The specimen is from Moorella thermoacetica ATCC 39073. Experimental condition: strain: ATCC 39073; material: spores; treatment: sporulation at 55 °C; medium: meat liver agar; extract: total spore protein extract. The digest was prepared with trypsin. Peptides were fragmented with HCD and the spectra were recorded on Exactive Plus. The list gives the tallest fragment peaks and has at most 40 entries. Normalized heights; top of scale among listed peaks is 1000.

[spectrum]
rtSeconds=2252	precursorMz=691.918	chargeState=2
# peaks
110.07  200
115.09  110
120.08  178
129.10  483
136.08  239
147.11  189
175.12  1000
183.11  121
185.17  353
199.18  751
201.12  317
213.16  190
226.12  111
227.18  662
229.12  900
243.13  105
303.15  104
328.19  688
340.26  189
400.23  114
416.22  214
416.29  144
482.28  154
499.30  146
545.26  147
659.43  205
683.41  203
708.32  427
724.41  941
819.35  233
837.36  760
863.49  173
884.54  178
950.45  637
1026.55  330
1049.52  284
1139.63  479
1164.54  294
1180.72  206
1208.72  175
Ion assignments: 175.12 [y1+]; 499.30 [y4+]; 724.41 [y6+]; 227.18 [b2+]; 340.26 [b3+]; 659.43 [b5+]; 884.54 [b7+]; 1208.72 [b10+]; 482.28 [y4-NH3+]; 863.49 [y7-NH3+]; 1026.55 [y8-NH3+]; 1139.63 [y9-NH3+]; 199.18 [a2+]; 1180.72 [a10+]; 226.12 [int. PQ]; 136.08 [Imm-Y]
Possible identities:
* IILYRPQPQVR	secure, 99%
Modifications: none; Cleavages seen: 5 of 10; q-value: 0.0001; Order taken from the database: Y4-R5, P6-Q7, P8-V10